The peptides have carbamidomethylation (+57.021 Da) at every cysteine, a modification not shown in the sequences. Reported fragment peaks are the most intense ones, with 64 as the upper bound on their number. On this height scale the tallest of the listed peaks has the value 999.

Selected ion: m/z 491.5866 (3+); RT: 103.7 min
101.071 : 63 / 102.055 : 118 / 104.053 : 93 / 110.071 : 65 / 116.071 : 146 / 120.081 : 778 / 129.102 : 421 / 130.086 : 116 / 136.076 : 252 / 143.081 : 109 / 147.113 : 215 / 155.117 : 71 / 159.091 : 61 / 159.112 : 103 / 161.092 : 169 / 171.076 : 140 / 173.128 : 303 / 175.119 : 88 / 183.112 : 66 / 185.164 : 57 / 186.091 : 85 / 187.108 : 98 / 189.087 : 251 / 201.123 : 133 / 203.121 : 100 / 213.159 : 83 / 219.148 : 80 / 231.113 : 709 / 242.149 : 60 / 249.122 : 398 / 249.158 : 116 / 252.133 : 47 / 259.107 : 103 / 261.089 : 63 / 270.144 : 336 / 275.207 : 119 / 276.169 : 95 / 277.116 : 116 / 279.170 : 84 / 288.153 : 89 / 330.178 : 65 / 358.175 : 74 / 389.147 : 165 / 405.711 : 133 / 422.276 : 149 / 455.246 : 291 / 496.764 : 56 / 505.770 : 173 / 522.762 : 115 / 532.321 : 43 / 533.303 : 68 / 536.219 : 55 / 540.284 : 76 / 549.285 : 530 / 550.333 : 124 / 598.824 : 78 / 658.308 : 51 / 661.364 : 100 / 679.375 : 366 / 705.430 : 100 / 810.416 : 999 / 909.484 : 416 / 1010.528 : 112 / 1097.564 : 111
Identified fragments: [(810.416, "y6"), (120.081, "imm. F"), (549.285, "y9++"), (129.102, "y1-H2O"), (909.484, "y7"), (249.122, "a2"), (679.375, "y5"), (270.144, "internal VST-H2O"), (173.128, "internal TV-CO"), (455.246, "y7++"), (189.087, "internal ST"), (147.113, "y1"), (505.770, "y8++"), (161.092, "internal ST-CO"), (389.147, "internal MEQ"), (422.276, "y3"), (171.076, "internal ST-H2O"), (201.123, "internal TV"), (405.711, "y6++"), (550.333, "y4"), (275.207, "y2"), (102.055, "a1"), (277.116, "b2"), (130.086, "y1-NH3"), (1010.528, "y8"), (1097.564, "y9"), (159.112, "internal VS-CO"), (259.107, "b2-H2O"), (661.364, "y5-H2O"), (187.108, "internal VS"), (276.169, "internal FK"), (104.053, "imm. M"), (288.153, "internal VST"), (598.824, "y10++"), (540.284, "y9-H2O++"), (358.175, "b3-H2O"), (533.303, "y4-NH3"), (183.112, "internal TV-H2O"), (101.071, "imm. Q"), (261.089, "internal ME"), (496.764, "y8-H2O++"), (536.219, "internal MEQF"), (532.321, "y4-H2O")]
Likeliest peptide: EFVSTVMEQFKK
Confidence in the match: confident
Chemical formula: C67H105N15O20S | Calculated monoisotopic mass: 1471.7381 Da | Precursor error: -0.1 ppm | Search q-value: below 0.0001 | Order not fixed by the main ion series: E1-F2

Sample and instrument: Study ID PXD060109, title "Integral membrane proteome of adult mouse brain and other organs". The analysed material came from Mus musculus. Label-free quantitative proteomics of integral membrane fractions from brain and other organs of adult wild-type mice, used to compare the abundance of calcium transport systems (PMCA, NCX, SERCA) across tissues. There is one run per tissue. The sample: genotype: wild type; material: spleen; extract: integral membrane fraction (carbonate-extracted); time: adult. The digestion used trypsin.